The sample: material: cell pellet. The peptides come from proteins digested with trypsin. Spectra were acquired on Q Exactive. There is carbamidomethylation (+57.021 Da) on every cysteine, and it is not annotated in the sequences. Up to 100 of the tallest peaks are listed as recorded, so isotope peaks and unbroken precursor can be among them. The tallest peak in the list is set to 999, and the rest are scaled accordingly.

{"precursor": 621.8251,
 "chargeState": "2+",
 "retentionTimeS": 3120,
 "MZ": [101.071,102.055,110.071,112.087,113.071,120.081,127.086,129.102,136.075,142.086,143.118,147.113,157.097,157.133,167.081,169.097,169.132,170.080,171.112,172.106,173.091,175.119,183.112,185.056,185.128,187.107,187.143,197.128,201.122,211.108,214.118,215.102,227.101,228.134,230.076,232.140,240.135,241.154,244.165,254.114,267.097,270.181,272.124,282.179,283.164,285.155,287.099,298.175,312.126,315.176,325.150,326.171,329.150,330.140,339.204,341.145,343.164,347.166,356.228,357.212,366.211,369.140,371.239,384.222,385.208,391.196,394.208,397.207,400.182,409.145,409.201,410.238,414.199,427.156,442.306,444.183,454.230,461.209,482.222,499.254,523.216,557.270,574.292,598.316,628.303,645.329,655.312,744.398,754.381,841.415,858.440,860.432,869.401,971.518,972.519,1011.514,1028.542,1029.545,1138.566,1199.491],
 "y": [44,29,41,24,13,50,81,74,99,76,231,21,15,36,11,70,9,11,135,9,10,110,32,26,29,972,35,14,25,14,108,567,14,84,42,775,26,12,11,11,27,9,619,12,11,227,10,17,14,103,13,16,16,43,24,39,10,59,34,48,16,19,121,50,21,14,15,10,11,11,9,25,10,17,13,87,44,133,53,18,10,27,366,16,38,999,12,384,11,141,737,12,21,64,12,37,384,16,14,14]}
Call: DVGLNVALNDGR
Assignment confidence: firm, 99%
Next best: none in contention
Molecular formula: C51H87N17O19
Explained intensity: 84%
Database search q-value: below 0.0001
Precursor neutral mass: 1241.636 Da
Annotation:
- 112.087: immonium R-NH3
- 129.102: int(VG-CO)
- 143.118: int(GL-CO)
- 157.097: int(VG)
- 157.133: int(AL-CO)
- 171.112: int(GL)
- 175.119: y1
- 185.128: int(AL)
- 187.107: a2
- 214.118: int(NV)
- 215.102: b2
- 228.134: int(LN)
- 230.076: int(ND)
- 232.140: y2
- 254.114: b3-H2O
- 270.181: int(VGL)
- 272.124: b3
- 285.155: int(GLN)
- 287.099: int(NDG)
- 330.140: y3-NH3
- 347.166: y3
- 357.212: a4
- 384.222: int(VGLN)
- 385.208: b4
- 400.182: int(LNDG)
- 414.199: int(ALND)
- 444.183: y4-NH3
- 461.209: y4
- 482.222: b5-NH3
- 499.254: b5
- 557.270: y5-NH3
- 574.292: y5
- 598.316: b6
- 628.303: y6-NH3
- 645.329: y6
- 744.398: y7
- 841.415: y8-NH3
- 858.440: y8
- 971.518: y9
- 972.519: y9 M+1
- 1011.514: b10
- 1028.542: y10
- 1029.545: y10 M+1